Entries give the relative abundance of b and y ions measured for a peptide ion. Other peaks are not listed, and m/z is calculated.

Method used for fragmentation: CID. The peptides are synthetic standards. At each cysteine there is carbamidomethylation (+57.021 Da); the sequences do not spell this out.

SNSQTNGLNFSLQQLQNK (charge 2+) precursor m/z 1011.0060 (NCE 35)
389.21 9 y3
417.17 2 b4
502.30 19 y4
518.22 4 b5
630.36 27 y5
632.26 4 b6
689.28 1 b7
758.42 46 y6
802.37 12 b8
866.95 12 y15++
871.50 31 y7
910.47 27 y16++
916.41 9 b9
958.53 91 y8
967.49 3 y17++
1063.48 23 b10
1105.60 59 y9
1150.51 6 b11
1219.64 100 y10
1263.60 11 b12
1332.73 14 y11
1389.75 46 y12
1391.66 15 b13
1503.79 30 y13
1519.71 13 b14
1604.84 26 y14
1632.80 18 b15
1760.86 11 b16
1874.90 4 b17

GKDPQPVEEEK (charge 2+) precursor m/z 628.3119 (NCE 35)
186.12 7 b2
276.16 5 y2
301.15 27 b3
405.20 4 y3
478.24 9 y8++
526.26 15 b5
534.24 6 y4
535.75 6 y9++
722.38 4 b7
730.36 37 y6
851.43 7 b8
858.42 1 y7
955.47 100 y8
980.47 11 b9
1070.50 29 y9
1109.51 5 b10

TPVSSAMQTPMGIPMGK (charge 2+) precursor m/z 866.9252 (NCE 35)
298.18 5 b3
335.17 5 y3
385.21 2 b4
432.23 100 y4
466.24 2 y9++
472.24 4 b5
530.27 2 y10++
543.28 7 b6
545.31 5 y5
595.79 4 y11++
602.33 9 y6
631.31 5 y12++
674.32 9 b7
674.82 6 y13++
718.34 7 y14++
733.37 6 y7
767.87 6 y15++
802.38 35 b8
816.40 8 y16++
830.43 45 y8
903.42 18 b9
931.47 39 y9
1000.48 4 b10
1059.53 18 y10
1131.52 8 b11
1188.54 2 b12
1190.57 21 y11
1261.61 6 y12
1301.62 91 b13
1348.64 5 y13
1398.68 1 b14
1435.67 7 y14
1529.72 2 b15
1586.74 2 b16

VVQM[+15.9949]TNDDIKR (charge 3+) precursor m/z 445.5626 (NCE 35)
199.14 17 b2
208.65 4 y3++
327.20 4 b3
380.70 3 y6++
416.30 1 y3
431.22 9 y7++
474.24 1 b4
504.74 19 y8++
531.32 1 y4
568.77 100 y9++
618.31 23 y10++

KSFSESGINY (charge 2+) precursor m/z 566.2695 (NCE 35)
182.08 24 y1
216.13 6 b2
296.12 43 y2
363.20 4 b3
409.21 4 y3
418.71 10 b8++
450.23 4 b4
466.23 15 y4
475.73 54 b9++
553.26 14 y5
579.28 17 b5
666.31 10 b6
682.30 3 y6
723.33 10 b7
769.34 5 y7
836.41 100 b8
916.40 2 y8
950.46 77 b9

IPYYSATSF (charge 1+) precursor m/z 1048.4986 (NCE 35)
354.17 2 y3
374.21 15 b3
425.20 3 y4
512.24 7 y5
537.27 51 b4
624.30 41 b5
675.30 58 y6
695.34 100 b6
796.39 78 b7
838.36 19 y7
883.42 56 b8
935.41 85 y8

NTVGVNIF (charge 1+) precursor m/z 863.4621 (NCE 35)
372.19 4 b4
471.26 10 b5
492.28 2 y4
549.30 8 y5
585.30 11 b6
648.37 20 y6
698.38 100 b7
749.42 3 y7